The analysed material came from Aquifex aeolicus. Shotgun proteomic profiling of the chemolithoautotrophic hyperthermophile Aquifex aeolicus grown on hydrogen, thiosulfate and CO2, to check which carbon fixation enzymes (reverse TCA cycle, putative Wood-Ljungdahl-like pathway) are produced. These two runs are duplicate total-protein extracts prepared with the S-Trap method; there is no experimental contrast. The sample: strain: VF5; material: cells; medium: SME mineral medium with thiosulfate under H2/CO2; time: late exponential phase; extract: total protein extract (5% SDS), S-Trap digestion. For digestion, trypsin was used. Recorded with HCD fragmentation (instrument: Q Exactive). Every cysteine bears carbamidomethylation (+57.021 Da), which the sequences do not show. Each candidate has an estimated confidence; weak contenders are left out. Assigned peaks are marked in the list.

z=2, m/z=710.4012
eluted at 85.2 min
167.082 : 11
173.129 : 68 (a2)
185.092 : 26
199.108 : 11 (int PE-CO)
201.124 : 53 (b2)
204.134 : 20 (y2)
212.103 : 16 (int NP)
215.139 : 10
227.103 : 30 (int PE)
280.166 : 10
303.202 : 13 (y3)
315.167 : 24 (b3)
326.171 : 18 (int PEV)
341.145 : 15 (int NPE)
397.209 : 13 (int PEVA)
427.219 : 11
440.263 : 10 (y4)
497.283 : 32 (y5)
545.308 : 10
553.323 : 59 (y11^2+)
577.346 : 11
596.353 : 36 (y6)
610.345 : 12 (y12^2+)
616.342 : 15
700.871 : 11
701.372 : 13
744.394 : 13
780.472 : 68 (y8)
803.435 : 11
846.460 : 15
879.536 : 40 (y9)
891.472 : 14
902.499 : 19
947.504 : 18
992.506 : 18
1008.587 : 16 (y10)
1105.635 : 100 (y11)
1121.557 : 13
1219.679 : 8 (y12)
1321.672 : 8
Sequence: SLNPEVAIVGHVGK
Match confidence: 99%
Calculated mass: 1418.7882 Da; Precursor error: -0.2 ppm; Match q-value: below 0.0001; Source protein: Metallophosphoesterase TT1561-like domain-containing protein (aq_1956, O67769); Location: 210-223; Taxon: Aquifex aeolicus; Precursor neutral mass: 1418.788 Da; Order not shown by the fragments: S1-L2, A7-I8, G13-K14